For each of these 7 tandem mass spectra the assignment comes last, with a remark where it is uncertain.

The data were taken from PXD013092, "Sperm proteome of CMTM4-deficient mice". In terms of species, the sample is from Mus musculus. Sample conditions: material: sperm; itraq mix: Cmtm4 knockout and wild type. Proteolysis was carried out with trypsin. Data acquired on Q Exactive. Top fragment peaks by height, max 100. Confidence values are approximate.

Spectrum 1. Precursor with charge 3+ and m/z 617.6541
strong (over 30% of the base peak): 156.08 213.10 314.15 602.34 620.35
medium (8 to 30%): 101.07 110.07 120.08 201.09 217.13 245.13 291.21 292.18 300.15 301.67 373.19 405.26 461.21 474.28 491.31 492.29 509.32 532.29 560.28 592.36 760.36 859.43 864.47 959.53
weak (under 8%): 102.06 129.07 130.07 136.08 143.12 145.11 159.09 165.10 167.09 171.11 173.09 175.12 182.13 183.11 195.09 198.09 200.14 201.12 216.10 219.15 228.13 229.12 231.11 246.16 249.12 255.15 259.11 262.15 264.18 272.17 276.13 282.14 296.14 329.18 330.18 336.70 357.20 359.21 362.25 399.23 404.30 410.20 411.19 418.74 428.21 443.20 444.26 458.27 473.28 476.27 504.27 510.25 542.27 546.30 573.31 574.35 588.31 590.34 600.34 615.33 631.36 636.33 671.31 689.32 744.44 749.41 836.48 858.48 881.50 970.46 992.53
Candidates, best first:
* [+144.1021]-FLSQPFQVAEVFTGH, probability 99%
Calculated monoisotopic mass: 1849.9485 Da | Precursor error: -4.3 ppm | Matched intensity: 75% | Backbone bonds with an ion: 13 of 14 | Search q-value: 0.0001 | Protein: ATP synthase F(1) complex catalytic subunit beta, mitochondrial (Atp5f1b, P56480)
Peak assignments: Imm-Q at 101.07 | Imm-E at 102.06 | Imm-H at 110.07 | Imm-F at 120.08 | internal VA-28 at 143.12 | intact tag at 145.11 | y(1) at 156.08 | internal VA at 171.11 | internal AE-28 at 173.09 | internal LS-18 at 183.11 | y(2)-18 at 195.09 | internal SQ-18 at 198.09 | internal QV-28 at 200.14 | internal AE at 201.09 | internal LS at 201.12 | y(2) at 213.10 | internal SQ at 216.10 | internal PF-28 at 217.13 | internal QV at 228.13 | internal EV at 229.12 | y(4)^2 at 231.11 | internal PF at 245.13 | internal FT at 249.12 | a(1) at 264.18 | internal FQ at 276.13 | internal VAE-18 at 282.14 | b(1) at 292.18 | y(3)-18 at 296.14 | internal VAE at 300.15 | y(3) at 314.15 | internal LSQ at 329.18 | internal QPF at 373.19 | internal VAEV at 399.23 | b(2) at 405.26 | internal QVAE at 428.21 | y(4)-18 at 443.20 | y(4) at 461.21 | b(3)-18 at 474.28 | b(3) at 492.29 | y(5)-18 at 542.27 | y(5) at 560.28 | a(4) at 592.36 | b(4)-18 at 602.34 | b(4) at 620.35 | y(6)-18 at 671.31 | y(6) at 689.32 | y(7) at 760.36 | a(6) at 836.48 | y(8) at 859.43 | b(6) at 864.47 | y(9)-17 at 970.46 | b(7) at 992.53

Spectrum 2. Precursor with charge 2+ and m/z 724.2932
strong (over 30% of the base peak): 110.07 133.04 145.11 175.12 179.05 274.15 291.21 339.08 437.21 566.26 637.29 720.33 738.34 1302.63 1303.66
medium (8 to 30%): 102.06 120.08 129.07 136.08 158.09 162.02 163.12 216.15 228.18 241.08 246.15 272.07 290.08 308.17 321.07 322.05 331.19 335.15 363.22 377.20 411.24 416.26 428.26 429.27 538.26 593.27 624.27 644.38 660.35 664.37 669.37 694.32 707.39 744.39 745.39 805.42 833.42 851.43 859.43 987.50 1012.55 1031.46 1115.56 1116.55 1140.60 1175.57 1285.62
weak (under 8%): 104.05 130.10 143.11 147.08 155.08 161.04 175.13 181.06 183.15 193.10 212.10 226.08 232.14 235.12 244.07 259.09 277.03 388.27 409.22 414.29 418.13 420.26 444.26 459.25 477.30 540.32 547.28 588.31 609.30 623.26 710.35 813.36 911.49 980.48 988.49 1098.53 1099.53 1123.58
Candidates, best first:
* [+144.1021]-EYEATLEEC[+57.0215]C[+57.0215], probability 99%
Calculated monoisotopic mass: 1446.5765 Da | Precursor error: -3.2 ppm | Matched intensity: 43% | Backbone bonds with an ion: 9 of 9 | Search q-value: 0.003 | Protein: Albumin (ALB, P02769)
Peak assignments: Imm-E at 102.06 | Imm-C(cam) at 133.04 | Imm-Y at 136.08 | intact tag at 145.11 | y(1)-18 at 161.04 | y(1) at 179.05 | a(1) at 246.15 | b(1) at 274.15 | y(2)-18 at 321.07 | y(2) at 339.08 | a(2) at 409.22 | b(2) at 437.21 | a(3) at 538.26 | b(3) at 566.26 | a(4) at 609.30 | b(4) at 637.29 | a(5) at 710.35 | b(5)-18 at 720.33 | b(5) at 738.34 | b(6)-18 at 833.42 | b(6) at 851.43 | b(7) at 980.48

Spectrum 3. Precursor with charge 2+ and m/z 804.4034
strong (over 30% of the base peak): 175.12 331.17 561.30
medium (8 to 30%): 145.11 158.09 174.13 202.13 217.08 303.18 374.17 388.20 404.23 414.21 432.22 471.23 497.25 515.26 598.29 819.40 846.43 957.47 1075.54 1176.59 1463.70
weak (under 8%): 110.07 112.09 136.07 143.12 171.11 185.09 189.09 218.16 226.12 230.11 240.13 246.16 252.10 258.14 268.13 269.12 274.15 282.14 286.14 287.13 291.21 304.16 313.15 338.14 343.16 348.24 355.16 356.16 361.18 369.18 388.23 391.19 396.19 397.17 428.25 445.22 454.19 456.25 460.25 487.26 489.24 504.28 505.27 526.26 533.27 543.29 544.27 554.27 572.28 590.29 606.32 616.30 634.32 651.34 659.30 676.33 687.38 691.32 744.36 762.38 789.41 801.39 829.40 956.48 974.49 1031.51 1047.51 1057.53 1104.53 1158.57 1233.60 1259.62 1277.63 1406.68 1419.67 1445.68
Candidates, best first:
* [+144.1021]-GETTTQGLDGLSER, probability 99%
Calculated monoisotopic mass: 1606.7920 Da | Precursor error: +0.1 ppm | Matched intensity: 77% | Backbone bonds with an ion: 13 of 13 | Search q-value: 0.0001
Peak assignments: Imm-R-17 at 112.09 | internal GL-28 at 143.12 | intact tag at 145.11 | y(1)-17 at 158.09 | internal GL at 171.11 | a(1) at 174.13 | y(1) at 175.12 | internal SE-28 at 189.09 | b(1) at 202.13 | internal SE at 217.08 | internal TQ at 230.11 | internal GLS-18 at 240.13 | internal GLS at 258.14 | internal GLD at 286.14 | y(2)-17 at 287.13 | a(2) at 303.18 | y(2) at 304.16 | b(2) at 331.17 | internal GLDG at 343.16 | y(3)-17 at 374.17 | y(3) at 391.19 | a(3) at 404.23 | b(3)-18 at 414.21 | b(3) at 432.22 | y(4) at 504.28 | a(4) at 505.27 | b(4)-18 at 515.26 | b(4) at 533.27 | y(5)-18 at 543.29 | y(5)-17 at 544.27 | y(5) at 561.30 | a(5) at 606.32 | b(5)-18 at 616.30 | b(5) at 634.32 | y(6)-17 at 659.30 | y(6) at 676.33 | b(6)-18 at 744.36 | b(6) at 762.38 | y(7) at 789.41 | b(7)-18 at 801.39 | b(7) at 819.40 | y(8)-17 at 829.40 | y(8) at 846.43 | y(9)-18 at 956.48 | y(9)-17 at 957.47 | y(9) at 974.49 | b(9) at 1047.51 | y(10)-18 at 1057.53 | y(10) at 1075.54 | b(10) at 1104.53 | y(11)-18 at 1158.57 | y(11) at 1176.59 | y(12)-18 at 1259.62 | y(12) at 1277.63 | y(13) at 1406.68

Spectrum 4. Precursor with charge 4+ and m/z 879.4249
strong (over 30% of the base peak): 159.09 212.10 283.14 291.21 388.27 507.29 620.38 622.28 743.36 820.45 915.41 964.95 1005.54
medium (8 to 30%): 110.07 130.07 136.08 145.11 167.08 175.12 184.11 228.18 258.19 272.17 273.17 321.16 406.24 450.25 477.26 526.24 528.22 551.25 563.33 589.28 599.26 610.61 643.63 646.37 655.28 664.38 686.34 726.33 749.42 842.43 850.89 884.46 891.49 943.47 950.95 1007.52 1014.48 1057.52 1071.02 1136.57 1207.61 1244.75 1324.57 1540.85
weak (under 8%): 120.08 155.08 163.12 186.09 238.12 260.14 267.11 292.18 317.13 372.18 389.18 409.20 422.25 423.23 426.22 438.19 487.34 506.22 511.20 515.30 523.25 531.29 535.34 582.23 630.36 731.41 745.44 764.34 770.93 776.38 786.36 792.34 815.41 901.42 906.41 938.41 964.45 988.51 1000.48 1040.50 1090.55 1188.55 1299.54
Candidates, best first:
* [+144.1021]-DEHEHTYQDK[+144.1021]EEVVLWMNTVGPYHNR, probability 99%
Calculated monoisotopic mass: 3513.6615 Da | Precursor error: +2.5 ppm | Matched intensity: 33% | Backbone bonds with an ion: 20 of 25 | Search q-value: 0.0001 | Protein: Transmembrane 9 superfamily member 3 (Tm9sf3, Q9ET30)
Peak assignments: Imm-H at 110.07 | Imm-Y at 136.08 | intact tag at 145.11 | Imm-W at 159.09 | y(1) at 175.12 | b(1) at 260.14 | y(6)^2 at 372.18 | b(2) at 389.18 | y(3)-17 at 409.20 | y(3) at 426.22 | b(6)-18^2 at 438.19 | b(3) at 526.24 | internal K[+144.1021]EE at 531.29 | y(4) at 589.28 | b(12)^3 at 610.61 | internal K[+144.1021]EEV at 630.36 | b(13)^3 at 643.63 | b(4) at 655.28 | y(5) at 686.34 | y(6)-17 at 726.33 | y(6) at 743.36 | a(5) at 764.34 | b(16)^3 at 776.38 | b(5) at 792.34 | y(7) at 842.43 | b(11)^2 at 850.89 | b(12)-18^2 at 906.41 | b(12)^2 at 915.41 | y(8) at 943.47 | b(13)^2 at 964.95 | b(14)^2 at 1014.48 | y(9)-17 at 1040.50 | y(9) at 1057.52 | b(15)^2 at 1071.02 | y(10) at 1188.55 | b(9) at 1299.54

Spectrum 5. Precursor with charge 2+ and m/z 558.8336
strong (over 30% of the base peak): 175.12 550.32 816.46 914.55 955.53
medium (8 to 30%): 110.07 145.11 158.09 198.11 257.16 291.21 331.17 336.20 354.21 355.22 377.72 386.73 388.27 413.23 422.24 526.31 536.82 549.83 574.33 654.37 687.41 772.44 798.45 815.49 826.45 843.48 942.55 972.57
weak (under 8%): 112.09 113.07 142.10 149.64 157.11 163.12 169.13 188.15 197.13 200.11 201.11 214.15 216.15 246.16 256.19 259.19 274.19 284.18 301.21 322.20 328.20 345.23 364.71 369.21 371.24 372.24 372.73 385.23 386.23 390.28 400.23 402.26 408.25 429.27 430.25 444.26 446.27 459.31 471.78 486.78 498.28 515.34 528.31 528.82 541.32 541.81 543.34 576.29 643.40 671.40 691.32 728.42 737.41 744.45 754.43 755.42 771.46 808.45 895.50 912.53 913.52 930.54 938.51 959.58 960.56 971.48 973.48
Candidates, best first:
* [+144.1021]-REIQTAVR, probability 99%
Calculated monoisotopic mass: 1115.6533 Da | Precursor error: -0.6 ppm | Matched intensity: 62% | Backbone bonds with an ion: 7 of 7 | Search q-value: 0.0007
Peak assignments: Imm-R-17 at 112.09 | intact tag at 145.11 | y(1)-18 at 157.11 | y(1)-17 at 158.09 | y(1) at 175.12 | y(2)-17 at 257.16 | y(2) at 274.19 | b(1) at 301.21 | y(3)-17 at 328.20 | b(4)^2 at 336.20 | y(3) at 345.23 | b(5)-18^2 at 377.72 | b(5)^2 at 386.73 | a(2) at 402.26 | b(6)-18^2 at 413.23 | b(6)^2 at 422.24 | b(2) at 430.25 | y(4) at 446.27 | b(7)^2 at 471.78 | a(3) at 515.34 | b(3)-17 at 526.31 | b(3) at 543.34 | parent-18^2 at 549.83 | parent-17^2 at 550.32 | y(5) at 574.33 | a(4) at 643.40 | b(4)-17 at 654.37 | b(4) at 671.40 | y(6) at 687.41 | a(5) at 744.45 | b(5)-18 at 754.43 | b(5)-17 at 755.42 | b(5) at 772.44 | y(7)-18 at 798.45 | a(6) at 815.49 | y(7) at 816.46 | b(6)-17 at 826.45 | b(6) at 843.48 | a(7) at 914.55 | b(7) at 942.55

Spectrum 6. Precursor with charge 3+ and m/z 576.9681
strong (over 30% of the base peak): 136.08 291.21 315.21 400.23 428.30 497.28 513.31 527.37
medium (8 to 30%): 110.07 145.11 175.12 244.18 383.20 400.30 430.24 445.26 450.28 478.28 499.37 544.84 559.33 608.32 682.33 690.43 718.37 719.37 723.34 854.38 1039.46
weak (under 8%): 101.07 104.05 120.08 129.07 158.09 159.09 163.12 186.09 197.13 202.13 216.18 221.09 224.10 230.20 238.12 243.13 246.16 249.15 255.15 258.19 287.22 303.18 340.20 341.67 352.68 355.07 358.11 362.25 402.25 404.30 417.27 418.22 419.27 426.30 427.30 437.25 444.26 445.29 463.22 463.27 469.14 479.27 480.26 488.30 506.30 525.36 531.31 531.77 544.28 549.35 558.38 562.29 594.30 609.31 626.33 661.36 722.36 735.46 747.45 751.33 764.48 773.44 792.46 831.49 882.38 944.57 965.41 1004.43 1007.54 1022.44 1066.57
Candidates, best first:
* [+144.1021]-VALVYGQMN[-17.0265]EPPGAR, probability 70%
Peak assignments: Imm-Q at 101.07 | Imm-M at 104.05 | internal GA at 129.07 | Imm-Y at 136.08 | intact tag at 145.11 | y(1)-17 at 158.09 | y(1) at 175.12 | internal GQ at 186.09 | a(1) at 216.18 | internal YG at 221.09 | b(1) at 244.18 | y(2) at 246.16 | y(5)^2 at 249.15 | a(2) at 287.22 | y(3) at 303.18 | b(2) at 315.21 | internal MN[-17.0265]E at 358.11 | y(4)-17 at 383.20 | y(4) at 400.23 | a(3) at 400.30 | b(3) at 428.30 | y(5)-17 at 480.26 | y(5) at 497.28 | a(4) at 499.37 | b(4) at 527.37 | y(6)-18 at 608.32 | y(6) at 626.33 | b(5) at 690.43 | y(7) at 723.34 | b(6) at 747.45 | y(8) at 854.38 | y(9)-17 at 965.41 | y(10)-17 at 1022.44 | y(10) at 1039.46

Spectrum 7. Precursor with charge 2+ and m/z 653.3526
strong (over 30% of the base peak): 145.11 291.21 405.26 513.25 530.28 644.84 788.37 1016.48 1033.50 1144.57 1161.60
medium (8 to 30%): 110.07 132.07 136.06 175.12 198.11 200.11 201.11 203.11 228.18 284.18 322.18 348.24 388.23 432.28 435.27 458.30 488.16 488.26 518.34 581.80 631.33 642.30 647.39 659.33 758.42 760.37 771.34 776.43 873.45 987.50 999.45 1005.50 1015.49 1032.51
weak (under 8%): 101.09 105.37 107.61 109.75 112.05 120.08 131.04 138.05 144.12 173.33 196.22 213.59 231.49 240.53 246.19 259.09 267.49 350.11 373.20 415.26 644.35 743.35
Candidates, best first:
* [+144.1021]-RNDEELNK[+144.1021], probability 99%
Calculated monoisotopic mass: 1304.6928 Da | Precursor error: -1.7 ppm | Matched intensity: 49% | Backbone bonds with an ion: 7 of 7 | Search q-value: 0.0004
Peak assignments: intact tag at 145.11 | internal EE at 259.09 | y(1) at 291.21 | y(2)-17 at 388.23 | y(2) at 405.26 | b(2) at 415.26 | internal NDEE at 488.16 | b(3)-17 at 513.25 | y(3) at 518.34 | b(3) at 530.28 | a(4) at 631.33 | b(4)-17 at 642.30 | parent-18^2 at 644.35 | parent-17^2 at 644.84 | y(4) at 647.39 | b(4) at 659.33 | y(5)-18 at 758.42 | a(5) at 760.37 | b(5)-17 at 771.34 | y(5) at 776.43 | b(5) at 788.37 | y(7)-18 at 987.50 | y(7) at 1005.50 | b(7) at 1015.49